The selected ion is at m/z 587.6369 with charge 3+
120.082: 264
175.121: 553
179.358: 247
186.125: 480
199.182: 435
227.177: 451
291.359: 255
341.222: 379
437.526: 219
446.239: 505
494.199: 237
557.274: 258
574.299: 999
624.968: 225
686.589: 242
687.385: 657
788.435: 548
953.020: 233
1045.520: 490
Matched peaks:
y1 +R: 175.121
y4 +VGD: 446.239
y5 +Q: 574.299
y6 +L: 687.385
y7 +T: 788.435
y9 +PC(cam): 1045.520
b2 +LL: 227.177
b3 +N: 341.222
y5-NH3: 557.274
a2: 199.182
F immonium: 120.082
Proposed peptides:
1. LLNVFEPC(cam)TLQVGDR | very high
Mods: carbamidomethylation on C8
Theoretical neutral mass: 1759.8927 Da
Explained intensity: 72%
Source protein: (E3-independent) E2 ubiquitin-conjugating enzyme (LOC113508721, A0A7E5X590)
Species: Trichoplusia ni
Stretches of unproven order: V4-E6, P7-C8, V12-D14

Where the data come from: organism=Trichoplusia ni. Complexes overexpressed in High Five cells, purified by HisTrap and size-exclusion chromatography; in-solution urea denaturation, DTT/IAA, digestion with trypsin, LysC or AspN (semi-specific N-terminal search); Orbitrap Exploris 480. Experimental condition: strain: High Five cells; material: purified recombinant human UBR4/KCMF1/CALM1 complex with copurified insect proteins; extract: HisTrap affinity and size-exclusion purification. The digestion used trypsin. Mass spectrometer Orbitrap Exploris 480, fragmentation HCD.